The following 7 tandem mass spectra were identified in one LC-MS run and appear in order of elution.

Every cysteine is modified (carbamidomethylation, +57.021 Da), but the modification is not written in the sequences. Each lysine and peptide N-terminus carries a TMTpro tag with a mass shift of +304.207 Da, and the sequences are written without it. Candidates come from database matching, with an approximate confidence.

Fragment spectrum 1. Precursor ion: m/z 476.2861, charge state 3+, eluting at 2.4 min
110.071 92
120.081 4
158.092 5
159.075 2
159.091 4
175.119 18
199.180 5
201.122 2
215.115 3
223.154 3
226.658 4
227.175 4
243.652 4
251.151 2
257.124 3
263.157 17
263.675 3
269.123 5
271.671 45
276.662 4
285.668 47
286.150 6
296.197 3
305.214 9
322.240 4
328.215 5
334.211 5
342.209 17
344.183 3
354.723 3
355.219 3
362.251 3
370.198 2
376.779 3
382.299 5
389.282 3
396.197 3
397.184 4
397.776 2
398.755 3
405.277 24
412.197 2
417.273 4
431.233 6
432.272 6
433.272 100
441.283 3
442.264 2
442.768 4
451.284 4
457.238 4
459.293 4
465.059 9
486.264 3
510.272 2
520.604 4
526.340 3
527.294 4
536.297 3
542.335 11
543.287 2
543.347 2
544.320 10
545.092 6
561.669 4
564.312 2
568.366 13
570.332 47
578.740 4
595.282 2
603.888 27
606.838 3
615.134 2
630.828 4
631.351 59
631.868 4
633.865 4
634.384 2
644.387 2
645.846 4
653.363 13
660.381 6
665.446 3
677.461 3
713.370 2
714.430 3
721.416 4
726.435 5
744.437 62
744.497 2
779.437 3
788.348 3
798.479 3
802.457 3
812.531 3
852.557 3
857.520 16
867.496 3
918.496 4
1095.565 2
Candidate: QHLLSLQQR (99%)
Backbone bonds with an ion: 7 of 8
Interpreted peaks: 110.07 is immonium H; 158.09 is y1-NH3; 175.12 is y1; 199.18 is int LL-CO; 201.12 is int LS; 223.15 is int HL-CO; 227.18 is int LL; 251.15 is int HL; 257.12 is int QQ; 276.66 is b2-H2O^2; 285.67 is b2^2; 286.15 is y2-NH3; 305.21 is intact tag; 342.21 is b3^2; 398.76 is b4^2; 405.28 is a1; 431.23 is y3; 433.27 is b1; 442.26 is b5^2; 457.24 is int SLQQ; 527.29 is y4-NH3; 542.34 is a2; 544.32 is y4; 570.33 is b2; 631.35 is y5; 726.44 is y6-H2O; 744.44 is y6; 857.52 is y7

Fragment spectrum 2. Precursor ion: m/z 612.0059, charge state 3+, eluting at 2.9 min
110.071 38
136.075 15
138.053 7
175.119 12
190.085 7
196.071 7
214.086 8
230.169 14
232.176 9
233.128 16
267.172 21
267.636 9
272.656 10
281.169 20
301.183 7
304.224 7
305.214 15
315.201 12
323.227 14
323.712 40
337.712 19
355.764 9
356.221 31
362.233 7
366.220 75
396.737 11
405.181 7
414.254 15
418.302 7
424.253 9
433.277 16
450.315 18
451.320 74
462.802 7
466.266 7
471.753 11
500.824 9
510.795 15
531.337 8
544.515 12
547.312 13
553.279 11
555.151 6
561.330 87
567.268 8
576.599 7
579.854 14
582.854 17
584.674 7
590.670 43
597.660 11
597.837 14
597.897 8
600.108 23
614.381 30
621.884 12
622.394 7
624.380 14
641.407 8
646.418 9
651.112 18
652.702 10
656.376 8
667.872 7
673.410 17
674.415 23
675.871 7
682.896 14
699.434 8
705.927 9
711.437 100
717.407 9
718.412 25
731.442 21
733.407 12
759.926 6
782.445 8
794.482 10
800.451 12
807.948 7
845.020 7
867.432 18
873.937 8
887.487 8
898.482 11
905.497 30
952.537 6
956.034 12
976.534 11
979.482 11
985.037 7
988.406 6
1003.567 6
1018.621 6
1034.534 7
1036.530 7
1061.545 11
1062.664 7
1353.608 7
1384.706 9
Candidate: QQIGSSAM(ox)PYK (99%)
Backbone bonds with an ion: 9 of 10
Interpreted peaks: 136.08 is immonium Y; 305.21 is intact tag; 356.22 is y3^2; 433.28 is b1; 451.32 is y1; 561.33 is b2; 590.67 is prec-CH4SO^3; 614.38 is y2; 646.42 is a3; 674.42 is b3; 711.44 is y3; 731.44 is b4; 800.45 is b5-H2O; 887.49 is b6-H2O; 905.50 is b6; 952.54 is y6-CH4SO; 976.53 is b7; 1384.71 is y10-NH3

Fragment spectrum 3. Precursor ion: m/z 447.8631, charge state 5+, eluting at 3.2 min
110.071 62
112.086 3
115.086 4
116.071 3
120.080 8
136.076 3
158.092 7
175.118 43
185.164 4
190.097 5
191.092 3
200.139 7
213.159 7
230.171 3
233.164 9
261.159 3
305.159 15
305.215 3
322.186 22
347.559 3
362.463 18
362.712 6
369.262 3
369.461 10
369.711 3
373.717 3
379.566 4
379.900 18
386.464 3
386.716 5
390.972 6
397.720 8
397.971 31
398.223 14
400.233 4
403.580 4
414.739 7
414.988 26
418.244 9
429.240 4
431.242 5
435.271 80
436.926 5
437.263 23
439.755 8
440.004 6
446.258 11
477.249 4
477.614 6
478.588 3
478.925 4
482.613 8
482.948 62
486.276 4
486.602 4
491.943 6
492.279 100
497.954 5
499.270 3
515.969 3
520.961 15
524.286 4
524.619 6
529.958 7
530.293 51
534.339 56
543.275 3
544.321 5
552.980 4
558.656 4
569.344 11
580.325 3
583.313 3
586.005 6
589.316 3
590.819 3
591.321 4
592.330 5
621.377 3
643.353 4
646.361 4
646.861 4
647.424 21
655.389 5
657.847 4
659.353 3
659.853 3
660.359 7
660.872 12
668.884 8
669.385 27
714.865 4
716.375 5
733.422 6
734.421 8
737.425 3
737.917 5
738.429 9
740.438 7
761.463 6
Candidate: KREDAEHNLVLFR (99%)
Backbone bonds with an ion: 10 of 12
Interpreted peaks: 110.07 is immonium H; 112.09 is immonium R-NH3; 120.08 is immonium F; 158.09 is y1-NH3; 175.12 is y1; 185.16 is int LV-CO; 213.16 is int LV; 233.16 is int LF-CO; 261.16 is int LF; 305.16 is y2-NH3; 305.22 is intact tag; 322.19 is y2; 369.26 is b1^2; 379.90 is b4^3; 403.58 is b5^3; 418.24 is y3-NH3; 435.27 is y3; 492.28 is b7^3; 530.29 is b8^3; 534.34 is y4; 569.34 is b4^2; 647.42 is y5; 660.87 is b6-NH3^2; 669.39 is b6^2; 737.92 is b7^2; 761.46 is y6

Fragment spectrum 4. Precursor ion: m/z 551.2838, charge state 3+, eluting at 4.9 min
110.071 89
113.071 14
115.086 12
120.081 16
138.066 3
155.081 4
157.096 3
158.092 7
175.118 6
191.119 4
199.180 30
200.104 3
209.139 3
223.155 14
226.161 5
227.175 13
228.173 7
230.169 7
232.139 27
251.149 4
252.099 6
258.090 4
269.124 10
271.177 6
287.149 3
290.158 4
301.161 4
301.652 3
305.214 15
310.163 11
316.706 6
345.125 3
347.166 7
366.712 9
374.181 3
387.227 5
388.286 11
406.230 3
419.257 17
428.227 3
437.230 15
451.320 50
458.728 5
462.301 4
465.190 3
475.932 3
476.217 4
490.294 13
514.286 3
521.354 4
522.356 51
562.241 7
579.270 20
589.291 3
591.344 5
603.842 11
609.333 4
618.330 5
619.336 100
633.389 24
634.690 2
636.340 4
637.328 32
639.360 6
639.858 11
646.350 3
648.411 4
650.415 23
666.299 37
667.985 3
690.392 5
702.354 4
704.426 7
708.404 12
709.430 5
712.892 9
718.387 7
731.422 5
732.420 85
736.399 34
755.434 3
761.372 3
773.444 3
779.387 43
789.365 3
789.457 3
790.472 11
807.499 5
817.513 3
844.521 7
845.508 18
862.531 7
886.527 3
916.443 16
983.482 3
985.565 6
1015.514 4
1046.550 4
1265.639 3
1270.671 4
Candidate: NMSVHLSPCFR (99%)
Backbone bonds with an ion: 7 of 10
Interpreted peaks: 110.07 is immonium H; 120.08 is immonium F; 158.09 is y1-NH3; 175.12 is y1; 305.21 is intact tag; 345.13 is int SPC; 419.26 is b1; 428.23 is b5-H2O^2; 437.23 is b5^2; 458.73 is y7^2; 465.19 is y3-NH3; 562.24 is y4-NH3; 579.27 is y4; 609.33 is a3; 637.33 is b3; 666.30 is y5; 708.40 is a4; 718.39 is b4-H2O; 736.40 is b4; 761.37 is y6-H2O; 779.39 is y6; 916.44 is y7; 1015.51 is y8

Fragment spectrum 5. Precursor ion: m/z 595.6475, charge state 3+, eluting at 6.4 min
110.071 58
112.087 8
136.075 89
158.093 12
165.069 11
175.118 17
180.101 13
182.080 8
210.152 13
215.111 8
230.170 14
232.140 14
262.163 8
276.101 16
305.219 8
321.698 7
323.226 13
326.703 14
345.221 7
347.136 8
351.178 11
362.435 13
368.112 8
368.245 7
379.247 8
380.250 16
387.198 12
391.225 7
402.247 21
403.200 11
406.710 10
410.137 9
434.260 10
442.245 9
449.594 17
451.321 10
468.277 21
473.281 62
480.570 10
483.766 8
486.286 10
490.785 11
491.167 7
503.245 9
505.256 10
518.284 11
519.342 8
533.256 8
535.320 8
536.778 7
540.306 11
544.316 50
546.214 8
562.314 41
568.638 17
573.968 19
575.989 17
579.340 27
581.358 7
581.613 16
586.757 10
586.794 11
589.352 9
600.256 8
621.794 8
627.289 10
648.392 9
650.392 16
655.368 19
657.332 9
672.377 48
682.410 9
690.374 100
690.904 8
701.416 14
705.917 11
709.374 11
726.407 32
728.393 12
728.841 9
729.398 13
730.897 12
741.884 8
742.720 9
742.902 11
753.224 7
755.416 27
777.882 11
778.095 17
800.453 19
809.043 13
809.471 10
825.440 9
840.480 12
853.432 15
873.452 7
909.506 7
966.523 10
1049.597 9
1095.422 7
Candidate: EGAQYLM(ox)QAAGLGR (99%)
Backbone bonds with an ion: 12 of 13
Interpreted peaks: 112.09 is immonium R-NH3; 136.08 is immonium Y; 158.09 is y1-NH3; 175.12 is y1; 215.11 is y2-NH3; 232.14 is y2; 345.22 is y3; 347.14 is int M(ox)QA; 402.25 is y4; 434.26 is b1; 473.28 is y5; 544.32 is y6; 562.31 is b3; 672.38 is y7; 690.37 is b4; 755.42 is y8-CH4SO; 825.44 is a5; 853.43 is b5; 966.52 is b6

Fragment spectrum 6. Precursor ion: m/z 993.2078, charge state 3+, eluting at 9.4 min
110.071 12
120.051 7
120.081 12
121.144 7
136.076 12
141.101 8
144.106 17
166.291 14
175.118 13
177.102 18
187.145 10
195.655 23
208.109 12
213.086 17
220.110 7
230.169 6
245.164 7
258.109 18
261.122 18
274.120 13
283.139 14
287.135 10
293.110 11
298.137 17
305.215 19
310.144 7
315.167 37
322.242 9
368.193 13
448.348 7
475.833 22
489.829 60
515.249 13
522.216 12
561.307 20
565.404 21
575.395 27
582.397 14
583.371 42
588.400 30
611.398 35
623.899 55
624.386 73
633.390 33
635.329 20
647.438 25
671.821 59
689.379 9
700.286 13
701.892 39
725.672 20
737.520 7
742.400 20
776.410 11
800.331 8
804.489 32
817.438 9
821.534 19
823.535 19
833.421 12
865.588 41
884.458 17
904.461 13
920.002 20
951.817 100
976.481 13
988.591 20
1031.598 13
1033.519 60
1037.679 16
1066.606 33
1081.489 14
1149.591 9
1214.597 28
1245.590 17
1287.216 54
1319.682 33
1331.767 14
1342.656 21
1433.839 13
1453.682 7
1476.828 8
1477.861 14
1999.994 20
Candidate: KQIWTLEQPPDEAGSAAVCLR (99%)
Backbone bonds with an ion: 12 of 20
Interpreted peaks: 175.12 is y1; 258.11 is int EAG; 287.14 is int AGSA; 305.22 is intact tag; 489.83 is b3^2; 624.39 is b5-H2O^2; 633.39 is b5^2; 671.82 is y13^2; 689.38 is y6; 737.52 is b1; 776.41 is y7; 833.42 is y8; 865.59 is b2; 904.46 is y9; 1033.52 is y10; 1245.59 is y12; 1342.66 is y13; 1453.68 is y14-NH3

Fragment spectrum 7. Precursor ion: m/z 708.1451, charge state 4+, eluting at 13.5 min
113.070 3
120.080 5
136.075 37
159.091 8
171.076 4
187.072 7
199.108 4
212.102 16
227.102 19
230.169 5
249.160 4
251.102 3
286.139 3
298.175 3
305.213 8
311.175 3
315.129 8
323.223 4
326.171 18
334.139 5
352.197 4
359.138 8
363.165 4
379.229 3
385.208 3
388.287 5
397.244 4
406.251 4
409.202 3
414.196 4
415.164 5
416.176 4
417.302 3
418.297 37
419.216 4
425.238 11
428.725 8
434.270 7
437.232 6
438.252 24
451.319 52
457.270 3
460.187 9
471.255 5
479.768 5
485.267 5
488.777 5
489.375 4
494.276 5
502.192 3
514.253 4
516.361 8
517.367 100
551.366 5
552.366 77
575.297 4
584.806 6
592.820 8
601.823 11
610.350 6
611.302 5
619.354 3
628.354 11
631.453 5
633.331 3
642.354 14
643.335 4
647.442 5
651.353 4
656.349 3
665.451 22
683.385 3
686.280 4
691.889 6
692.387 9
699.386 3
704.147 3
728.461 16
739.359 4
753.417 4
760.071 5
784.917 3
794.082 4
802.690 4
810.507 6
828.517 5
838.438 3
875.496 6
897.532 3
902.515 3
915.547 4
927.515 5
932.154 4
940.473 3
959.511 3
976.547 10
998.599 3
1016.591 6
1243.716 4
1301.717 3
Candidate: LVPNM(ox)TPEVVGEQVTSYLTK (99%)
Backbone bonds with an ion: 13 of 19
Interpreted peaks: 136.08 is immonium Y; 187.07 is int GE; 199.11 is int TP; 212.10 is int PN; 227.10 is int PE; 251.10 is int SY; 286.14 is int VGE; 305.21 is intact tag; 315.13 is int GEQ; 326.17 is int PEV; 359.14 is int PNM(ox); 385.21 is int EVVG; 406.25 is y4-NH3^2; 414.20 is int VGEQ; 418.30 is b1; 425.24 is int PEVV; 451.32 is y1; 460.19 is int PNM(ox)T; 489.38 is a2; 517.37 is b2; 552.37 is y2; 611.30 is int PEVVGE; 647.44 is y3-H2O; 665.45 is y3; 686.28 is int PNM(ox)TPE; 728.46 is b4; 810.51 is y4-H2O; 828.52 is y4; 875.50 is b5; 897.53 is y5-H2O; 915.55 is y5; 927.52 is y14^2; 959.51 is b6-NH3; 976.55 is b6; 1016.59 is y6; 1243.72 is y8; 1301.72 is b9

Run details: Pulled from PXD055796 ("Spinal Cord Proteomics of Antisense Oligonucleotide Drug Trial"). Sample from Homo sapiens. The sample: run type: fraction series; material: spinal cord tissue; extract: high-pH reversed-phase peptide fraction; fraction: 05. The proteins were cleaved with trypsin. Spectra from Orbitrap Astral, fragmentation method HCD.